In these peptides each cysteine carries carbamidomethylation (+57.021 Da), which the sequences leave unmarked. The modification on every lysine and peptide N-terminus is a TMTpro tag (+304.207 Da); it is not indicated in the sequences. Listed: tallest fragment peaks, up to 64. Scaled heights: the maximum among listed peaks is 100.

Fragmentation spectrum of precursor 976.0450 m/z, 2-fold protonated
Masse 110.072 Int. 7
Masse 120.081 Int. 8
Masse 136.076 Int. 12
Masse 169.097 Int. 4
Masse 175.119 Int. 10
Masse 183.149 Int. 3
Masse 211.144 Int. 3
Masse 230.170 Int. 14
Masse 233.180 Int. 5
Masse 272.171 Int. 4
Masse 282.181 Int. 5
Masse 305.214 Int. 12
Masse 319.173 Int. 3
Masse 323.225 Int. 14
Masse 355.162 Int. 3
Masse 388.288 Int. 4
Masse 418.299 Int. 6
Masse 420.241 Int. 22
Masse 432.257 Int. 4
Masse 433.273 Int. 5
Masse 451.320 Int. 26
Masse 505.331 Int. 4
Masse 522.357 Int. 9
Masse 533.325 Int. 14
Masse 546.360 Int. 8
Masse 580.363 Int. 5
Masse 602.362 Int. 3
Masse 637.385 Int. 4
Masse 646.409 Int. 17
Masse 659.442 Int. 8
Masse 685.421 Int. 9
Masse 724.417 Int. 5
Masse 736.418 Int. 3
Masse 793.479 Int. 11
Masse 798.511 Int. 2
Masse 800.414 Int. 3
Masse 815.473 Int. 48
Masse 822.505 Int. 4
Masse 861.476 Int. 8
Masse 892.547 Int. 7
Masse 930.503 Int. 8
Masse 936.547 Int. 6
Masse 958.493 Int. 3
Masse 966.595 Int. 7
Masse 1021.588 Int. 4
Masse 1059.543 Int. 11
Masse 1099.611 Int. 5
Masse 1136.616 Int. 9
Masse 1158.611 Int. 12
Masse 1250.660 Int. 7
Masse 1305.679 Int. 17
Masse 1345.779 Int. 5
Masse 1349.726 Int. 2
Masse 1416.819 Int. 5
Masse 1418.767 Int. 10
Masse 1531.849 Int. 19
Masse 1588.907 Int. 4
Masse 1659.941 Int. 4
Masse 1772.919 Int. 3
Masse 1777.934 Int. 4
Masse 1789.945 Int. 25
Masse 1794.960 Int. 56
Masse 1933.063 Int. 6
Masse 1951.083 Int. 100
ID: DLLFVEN[Deamidated]GGVAVLSGR
Confidence: 99%
Elemental formula: C81[13C]7H144N20[15N]2O27 | Monoisotopic mass: 1950.0747 Da | Share of listed intensity explained: 54% | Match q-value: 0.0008 | Neutral mass: 1950.075 Da | Order not fixed by the main ion series: A11-V12, S14-G15
Explained peaks: 175.119 y1 +R, 319.173 y3 +SG, 432.257 y4 +L, 602.362 y6 +AV, 815.473 y9 +GGV, 930.503 y10 +N[Deamidated], 1059.543 y11 +E, 1158.611 y12 +V, 1305.679 y13 +F, 1418.767 y14 +L, 1531.849 y15 +L, 420.241 b1 +D, 533.325 b2 +L, 646.409 b3 +L, 793.479 b4 +F, 892.547 b5 +V, 1021.588 b6 +E, 1136.616 b7 +N[Deamidated], 1250.660 b9 +GG, 1349.726 b10 +V, 505.331 a2, 1951.083 prec, 120.081 imm. F, 305.214 cleaved tag

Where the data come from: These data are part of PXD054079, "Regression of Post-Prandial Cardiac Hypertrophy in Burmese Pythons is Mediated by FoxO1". organism=Python bivittatus. The sample: material: heart ventricle tissue; mixed: pooled feeding timepoints (TMT multiplex). The enzyme used for digestion was trypsin. Instrument = Q Exactive HF-X. The peak lists were processed by MaxQuant, which moves fragments of known charge to their 1+ m/z.